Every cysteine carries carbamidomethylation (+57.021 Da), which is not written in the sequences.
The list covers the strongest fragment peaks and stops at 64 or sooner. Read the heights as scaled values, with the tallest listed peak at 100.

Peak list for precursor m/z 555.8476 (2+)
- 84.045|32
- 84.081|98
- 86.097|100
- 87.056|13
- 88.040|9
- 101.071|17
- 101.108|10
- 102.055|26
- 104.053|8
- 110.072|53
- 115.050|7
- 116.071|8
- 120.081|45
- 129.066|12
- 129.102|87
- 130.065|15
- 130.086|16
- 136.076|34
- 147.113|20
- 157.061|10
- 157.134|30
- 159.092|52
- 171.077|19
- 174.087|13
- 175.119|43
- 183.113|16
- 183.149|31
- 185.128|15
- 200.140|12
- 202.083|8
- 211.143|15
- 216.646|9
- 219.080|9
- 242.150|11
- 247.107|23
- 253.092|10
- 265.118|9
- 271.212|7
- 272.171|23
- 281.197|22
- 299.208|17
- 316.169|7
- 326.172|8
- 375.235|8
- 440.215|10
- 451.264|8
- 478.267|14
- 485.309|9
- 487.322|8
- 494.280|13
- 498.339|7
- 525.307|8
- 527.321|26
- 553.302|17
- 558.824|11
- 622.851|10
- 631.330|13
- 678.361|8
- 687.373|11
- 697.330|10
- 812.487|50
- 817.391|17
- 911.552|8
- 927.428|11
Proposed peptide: KAVPLDNLLK
Est. probability: 0.90
Chemical formula: C51H91N13O14
Calculated mass: 1109.6808 Da
Precursor error: -0.2 ppm
Explained intensity: 39%
Bonds covered: 4 of 9
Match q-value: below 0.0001
Source protein: Peptide N(4) (N acetyl beta) (EmuJ_000316900, A0A068XV94)
Location: 242-251
Explained peaks: 84.08 is imm K-NH3 | 86.10 is imm L/I | 87.06 is imm N | 88.04 is imm D | 101.11 is a1 | 129.10 is y1-H2O | 130.09 is y1-NH3 | 147.11 is y1 | 183.11 is b2-NH3 | 200.14 is b2 | 271.21 is a3 | 281.20 is b3-H2O | 299.21 is b3 | 326.17 is int(PLD) | 440.22 is int(PLDN) | 487.32 is y4 | 812.49 is y7 | 911.55 is y8

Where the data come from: Sample origin: Echinococcus multilocularis. Experimental condition: material: metacestode vesicle tissue; method: nanoLC C18, Q Exactive, data-dependent label-free. The protease used was trypsin. Tandem mass spectra were obtained by HCD.